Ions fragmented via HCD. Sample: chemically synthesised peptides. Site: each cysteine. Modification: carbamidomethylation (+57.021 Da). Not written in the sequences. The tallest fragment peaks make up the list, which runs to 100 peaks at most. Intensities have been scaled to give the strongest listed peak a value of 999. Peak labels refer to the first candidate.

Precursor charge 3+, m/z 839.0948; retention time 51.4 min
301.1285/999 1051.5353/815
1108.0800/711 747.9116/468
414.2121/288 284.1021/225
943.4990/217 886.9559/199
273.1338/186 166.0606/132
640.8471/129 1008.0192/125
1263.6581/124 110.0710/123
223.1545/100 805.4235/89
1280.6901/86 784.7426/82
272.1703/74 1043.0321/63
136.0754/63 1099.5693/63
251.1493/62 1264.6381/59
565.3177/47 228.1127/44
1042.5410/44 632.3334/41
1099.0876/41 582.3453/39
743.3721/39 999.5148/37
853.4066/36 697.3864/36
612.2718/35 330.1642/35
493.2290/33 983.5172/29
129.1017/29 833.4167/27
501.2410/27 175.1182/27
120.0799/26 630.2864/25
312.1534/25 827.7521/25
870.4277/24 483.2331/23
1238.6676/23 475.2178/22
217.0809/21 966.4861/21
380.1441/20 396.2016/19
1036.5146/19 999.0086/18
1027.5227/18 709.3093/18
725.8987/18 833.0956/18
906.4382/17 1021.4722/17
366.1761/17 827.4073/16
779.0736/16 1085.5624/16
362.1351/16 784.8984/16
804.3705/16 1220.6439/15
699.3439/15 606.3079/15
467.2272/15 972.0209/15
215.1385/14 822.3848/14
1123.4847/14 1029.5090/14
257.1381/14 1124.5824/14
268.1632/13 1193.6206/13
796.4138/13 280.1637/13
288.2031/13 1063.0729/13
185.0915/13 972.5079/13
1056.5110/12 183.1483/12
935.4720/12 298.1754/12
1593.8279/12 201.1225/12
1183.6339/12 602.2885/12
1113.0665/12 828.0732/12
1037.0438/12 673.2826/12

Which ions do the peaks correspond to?
b2	301.1285
y18++	1051.5353
y19++	1108.0800
y13++	747.9116
b3	414.2121
y16++	943.4990
y15++	886.9559
a2	273.1338
y11++	640.8471
y17++	1008.0192
y11-NH3	1263.6581
immonium H	110.0710
int HI-CO	223.1545
y14++	805.4235
y11	1280.6901
y20+++	784.7426
y2	272.1703
immonium Y	136.0754
y19-NH3++	1099.5693
int HI	251.1493
y5-NH3	565.3177
y11-NH3++	632.3334
y5	582.3453
b6	743.3721
y17-NH3++	999.5148
y7-NH3	853.4066
y12++	697.3864
b5-H2O	612.2718
int ISE	330.1642
int SELY	493.2290
y8	983.5172
precursor-NH3+++	833.4167
b4	501.2410
y1	175.1182
b5	630.2864
int ISE-H2O	312.1534
y7	870.4277
b4-H2O	483.2331
int SE	217.0809
y8-NH3	966.4861
int YDT	380.1441
b3-H2O	396.2016
y17-H2O++	999.0086
precursor-H2O+++	833.0956
b7	906.4382
int YDT-H2O	362.1351
int PSILCQ	699.3439
int HISE	467.2272
int TL	215.1385
y14-H2O++	796.4138
int LPS-H2O	280.1637
int PS	185.0915
int LPS	298.1754
int IS	201.1225
y10	1183.6339
a5	602.2885

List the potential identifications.
  YHISELYDTLPSILCQPGRPR	0.99